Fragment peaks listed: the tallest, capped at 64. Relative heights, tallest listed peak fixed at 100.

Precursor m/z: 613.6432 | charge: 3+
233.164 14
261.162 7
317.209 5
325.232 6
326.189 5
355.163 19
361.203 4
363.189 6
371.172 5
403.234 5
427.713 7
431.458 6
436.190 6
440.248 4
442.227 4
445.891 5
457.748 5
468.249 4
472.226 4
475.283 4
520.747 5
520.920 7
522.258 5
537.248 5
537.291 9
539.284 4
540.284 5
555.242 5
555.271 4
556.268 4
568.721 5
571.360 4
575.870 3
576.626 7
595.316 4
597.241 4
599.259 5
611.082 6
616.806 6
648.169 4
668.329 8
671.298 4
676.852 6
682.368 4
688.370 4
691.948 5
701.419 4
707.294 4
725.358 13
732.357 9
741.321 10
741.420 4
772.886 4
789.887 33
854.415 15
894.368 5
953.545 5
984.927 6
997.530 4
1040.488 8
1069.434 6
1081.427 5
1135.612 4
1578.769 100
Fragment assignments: 233.164 -> a2; 261.162 -> b2; 355.163 -> int. PEQ; 371.172 -> y7²⁺; 427.713 -> y8²⁺; 468.249 -> int. PEQI; 520.747 -> y9²⁺; 537.248 -> y5-H2O; 539.284 -> int. PEQIA; 555.271 -> y5; 556.268 -> y10²⁺; 668.329 -> y12-NH3²⁺; 725.358 -> int. PEQIAW; 732.357 -> y13-H2O²⁺; 741.321 -> y7; 789.887 -> y14²⁺; 854.415 -> y8; 1040.488 -> y9; 1578.769 -> y14
Proposed sequence: LFPEQIAWIADHAGDR 90%
Mods: none; Molecular formula: C84H123N23O24; Precursor mass error: -1.8 ppm; Matched intensity: 55%; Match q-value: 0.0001; Organism: Caulobacter vibrioides; Neutral mass: 1837.908 Da; Order not shown by the fragments: L1-F2, P3-I6, A10-D11, H12-R16

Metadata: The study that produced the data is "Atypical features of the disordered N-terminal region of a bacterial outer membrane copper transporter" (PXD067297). organism=Caulobacter vibrioides NA1000. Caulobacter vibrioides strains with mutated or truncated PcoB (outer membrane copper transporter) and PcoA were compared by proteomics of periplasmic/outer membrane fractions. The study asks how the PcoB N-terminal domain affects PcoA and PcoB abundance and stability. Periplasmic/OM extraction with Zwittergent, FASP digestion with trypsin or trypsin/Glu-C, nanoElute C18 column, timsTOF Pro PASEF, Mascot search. Recorded for this sample: strain: NA1000; medium: PYE. The protein sample was treated with trypsin for digestion. Acquired on timsTOF Pro.